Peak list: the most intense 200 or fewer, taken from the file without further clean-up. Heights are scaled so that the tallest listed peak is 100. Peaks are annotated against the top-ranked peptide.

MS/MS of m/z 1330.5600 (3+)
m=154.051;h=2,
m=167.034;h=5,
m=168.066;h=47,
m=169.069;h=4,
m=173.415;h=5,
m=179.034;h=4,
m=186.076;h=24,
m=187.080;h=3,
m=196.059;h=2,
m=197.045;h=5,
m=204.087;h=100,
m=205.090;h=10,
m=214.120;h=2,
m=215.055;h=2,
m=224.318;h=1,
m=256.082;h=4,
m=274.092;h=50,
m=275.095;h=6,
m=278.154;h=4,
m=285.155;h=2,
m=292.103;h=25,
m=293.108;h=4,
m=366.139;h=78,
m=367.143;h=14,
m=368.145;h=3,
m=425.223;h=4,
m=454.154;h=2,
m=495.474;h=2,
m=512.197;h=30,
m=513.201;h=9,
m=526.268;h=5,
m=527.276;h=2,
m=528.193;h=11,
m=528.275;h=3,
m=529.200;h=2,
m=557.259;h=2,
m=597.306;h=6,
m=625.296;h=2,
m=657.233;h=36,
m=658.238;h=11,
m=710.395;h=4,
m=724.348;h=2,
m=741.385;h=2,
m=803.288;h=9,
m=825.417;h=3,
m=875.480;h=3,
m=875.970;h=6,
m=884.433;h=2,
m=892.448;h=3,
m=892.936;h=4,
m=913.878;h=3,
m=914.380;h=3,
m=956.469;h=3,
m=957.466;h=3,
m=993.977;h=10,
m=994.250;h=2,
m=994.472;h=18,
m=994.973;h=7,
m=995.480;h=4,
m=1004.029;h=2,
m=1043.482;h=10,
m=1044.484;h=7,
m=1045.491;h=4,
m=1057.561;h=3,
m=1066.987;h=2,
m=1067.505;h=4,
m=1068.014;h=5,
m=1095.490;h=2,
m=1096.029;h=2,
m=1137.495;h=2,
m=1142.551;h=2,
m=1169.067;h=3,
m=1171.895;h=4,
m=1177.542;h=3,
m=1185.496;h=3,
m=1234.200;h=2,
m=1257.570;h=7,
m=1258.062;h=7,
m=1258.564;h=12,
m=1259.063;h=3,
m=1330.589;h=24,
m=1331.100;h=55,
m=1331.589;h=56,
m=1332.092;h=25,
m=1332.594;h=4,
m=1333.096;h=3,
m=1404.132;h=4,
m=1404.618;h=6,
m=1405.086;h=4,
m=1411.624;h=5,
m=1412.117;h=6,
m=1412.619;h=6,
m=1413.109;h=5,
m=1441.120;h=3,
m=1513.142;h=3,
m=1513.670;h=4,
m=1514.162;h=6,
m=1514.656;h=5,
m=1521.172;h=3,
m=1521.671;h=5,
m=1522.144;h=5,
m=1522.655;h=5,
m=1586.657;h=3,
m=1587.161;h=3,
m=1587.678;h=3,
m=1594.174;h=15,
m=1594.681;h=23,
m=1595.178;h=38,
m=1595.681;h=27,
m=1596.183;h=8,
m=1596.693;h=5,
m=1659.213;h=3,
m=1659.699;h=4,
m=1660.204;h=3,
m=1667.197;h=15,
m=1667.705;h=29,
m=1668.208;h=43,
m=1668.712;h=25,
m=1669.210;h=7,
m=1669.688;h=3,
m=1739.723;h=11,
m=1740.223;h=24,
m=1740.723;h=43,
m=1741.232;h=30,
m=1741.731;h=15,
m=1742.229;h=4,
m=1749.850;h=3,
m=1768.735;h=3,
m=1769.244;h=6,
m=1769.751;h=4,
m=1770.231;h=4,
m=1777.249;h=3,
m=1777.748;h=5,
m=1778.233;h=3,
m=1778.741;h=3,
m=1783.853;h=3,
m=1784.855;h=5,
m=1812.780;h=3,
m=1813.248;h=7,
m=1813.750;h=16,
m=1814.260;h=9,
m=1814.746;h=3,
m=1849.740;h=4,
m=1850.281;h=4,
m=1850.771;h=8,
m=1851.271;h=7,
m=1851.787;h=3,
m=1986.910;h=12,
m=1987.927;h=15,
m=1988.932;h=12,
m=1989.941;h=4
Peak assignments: 278.154 -> y2 +MK, 425.223 -> y3 +F, 526.268 -> y4 +T, 597.306 -> y5 +A, 710.395 -> y6 +L, 825.417 -> y7 +D, 956.469 -> y8 +M, 1043.482 -> y9 +S, 1142.551 -> y10 +V, 528.275 -> b5, 741.385 -> b7 +NV, 625.296 -> b6-NH3, 724.348 -> b7-NH3, 168.066 -> HexNAc-2H2O oxonium, 186.076 -> HexNAc-H2O oxonium, 204.087 -> HexNAc oxonium, 274.092 -> NeuAc-H2O oxonium, 292.103 -> NeuAc oxonium, 366.139 -> HexHexNAc oxonium, 512.197 -> HexHexNAcFuc oxonium, 528.193 -> Hex2HexNAc oxonium, 657.233 -> HexHexNAcNeuAc oxonium, 892.448 -> Y0²⁺, 993.977 -> Y1²⁺, 1066.987 -> Y1+Fuc²⁺, 1257.570 -> Y4²⁺, 1783.853 -> Y0, 214.120 -> int(NV), 169.069 -> HexNAc-2H2O oxonium isotope, 187.080 -> HexNAc-H2O oxonium isotope, 205.090 -> HexNAc oxonium isotope, 275.095 -> NeuAc-H2O oxonium isotope, 293.108 -> NeuAc oxonium isotope, 367.143 -> HexHexNAc oxonium isotope, 368.145 -> HexHexNAc oxonium 2nd isotope, 513.201 -> HexHexNAcFuc oxonium isotope, 527.276 -> y4 isotope, 529.200 -> Hex2HexNAc oxonium isotope, 658.238 -> HexHexNAcNeuAc oxonium isotope, 957.466 -> y8 isotope, 994.472 -> Y1²⁺ isotope, 994.973 -> Y1²⁺ 2nd isotope, 995.480 -> Y1²⁺ 3rd isotope, 1044.484 -> y9 isotope, 1045.491 -> y9 2nd isotope, 1258.062 -> Y4²⁺ isotope, 1258.564 -> Y4²⁺ 2nd isotope, 1259.063 -> Y4²⁺ 3rd isotope, 1784.855 -> Y0 isotope
Top candidate: ALSQQNVSMDLATFMK carrying about 2206 Da of N-glycan of unsettled composition
Confidence: strong
Precursor neutral mass: 3988.658 Da

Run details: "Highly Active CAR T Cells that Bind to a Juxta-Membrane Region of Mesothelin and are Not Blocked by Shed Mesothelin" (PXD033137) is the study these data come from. The sample is from Homo sapiens. The study maps the protease cleavage sites that release shed mesothelin (MSLN) from cells, to support an antibody and CAR T cells that bind the juxta-membrane region. Shed MSLN was immunoaffinity-purified from patient ascites, fractionated and trypsin-digested to identify its C-terminal ends by LC-MS. Recorded for this sample: extract: anti-MSLN affinity-purified shed MSLN, trypsin digest; fraction: fraction 5. Proteolysis: trypsin. Acquisition was done on Orbitrap Fusion.